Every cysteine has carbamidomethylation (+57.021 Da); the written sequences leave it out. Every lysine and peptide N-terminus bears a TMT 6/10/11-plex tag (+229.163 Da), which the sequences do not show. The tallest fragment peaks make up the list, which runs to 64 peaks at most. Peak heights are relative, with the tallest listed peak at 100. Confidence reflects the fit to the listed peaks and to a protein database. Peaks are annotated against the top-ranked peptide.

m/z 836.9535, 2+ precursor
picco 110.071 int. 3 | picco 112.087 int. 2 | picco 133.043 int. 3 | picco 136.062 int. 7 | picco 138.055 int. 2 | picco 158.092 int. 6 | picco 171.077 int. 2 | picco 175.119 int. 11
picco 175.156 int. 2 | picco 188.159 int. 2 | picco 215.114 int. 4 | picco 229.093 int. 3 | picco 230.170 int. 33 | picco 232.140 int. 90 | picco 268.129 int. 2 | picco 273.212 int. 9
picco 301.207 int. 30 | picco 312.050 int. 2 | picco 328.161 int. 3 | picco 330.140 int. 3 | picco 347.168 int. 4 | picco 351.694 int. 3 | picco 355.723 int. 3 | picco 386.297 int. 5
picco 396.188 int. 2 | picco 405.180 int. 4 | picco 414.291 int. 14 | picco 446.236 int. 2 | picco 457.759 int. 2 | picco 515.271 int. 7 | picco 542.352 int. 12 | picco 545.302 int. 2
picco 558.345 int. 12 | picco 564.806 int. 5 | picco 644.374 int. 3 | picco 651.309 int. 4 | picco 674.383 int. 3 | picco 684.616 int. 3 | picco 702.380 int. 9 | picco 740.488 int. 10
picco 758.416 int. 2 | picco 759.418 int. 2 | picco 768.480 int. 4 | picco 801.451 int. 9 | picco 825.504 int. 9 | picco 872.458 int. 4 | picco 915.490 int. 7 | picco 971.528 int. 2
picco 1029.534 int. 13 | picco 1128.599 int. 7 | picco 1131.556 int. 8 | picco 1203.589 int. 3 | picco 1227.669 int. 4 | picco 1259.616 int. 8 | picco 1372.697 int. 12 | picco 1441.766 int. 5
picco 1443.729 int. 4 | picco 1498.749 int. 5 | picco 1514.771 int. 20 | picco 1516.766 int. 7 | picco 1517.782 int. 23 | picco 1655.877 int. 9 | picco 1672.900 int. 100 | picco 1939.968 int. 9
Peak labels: precursor = 1672.900, y2 = 232.140, whole tag = 230.170, b1 = 301.207, b2 = 414.291, b7 = 1029.534, y12 = 1372.697, b3 = 542.352, y1 = 175.119, a1 = 273.212, b5 = 801.451, b4 = 702.380, y10 = 1131.556, y11 = 1259.616, b8 = 1128.599, b6 = 915.490, y1-NH3 = 158.092, a2 = 386.297, b11 = 1441.766, y3 = 347.168, y2-NH3 = 215.114, y8 = 872.458, b9 = 1227.669, int VNN = 328.161, int NN = 229.093, C(cam) immonium = 133.043, y6 = 644.374, a4 = 674.383, y3-NH3 = 330.140, y5 = 545.302, R-NH3 immonium = 112.087, y4 = 446.236, y7 = 758.416, y9 = 971.528
Candidates:
1) AIQCVNNVVVDGR (0.99)
Modifications: only the fixed ones
Monoisotopic mass: 1671.8929 Da
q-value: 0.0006
Source protein: CCR4-NOT transcription complex subunit 4 (CNOT4, O95628)
Location: 172-184
Precursor neutral mass: 1671.892 Da
Stretches of unproven order: none

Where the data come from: The sample originates from Homo sapiens. Sample details: material: esophageal biopsy; multiplexed: Barrett's esophagus, paired adjacent normal and non-Barrett's control biopsies. Proteins were cut into peptides with trypsin. Mass spectrometer: Q Exactive HF-X. Where isotope peaks gave a fragment's charge, it was converted to its singly charged m/z.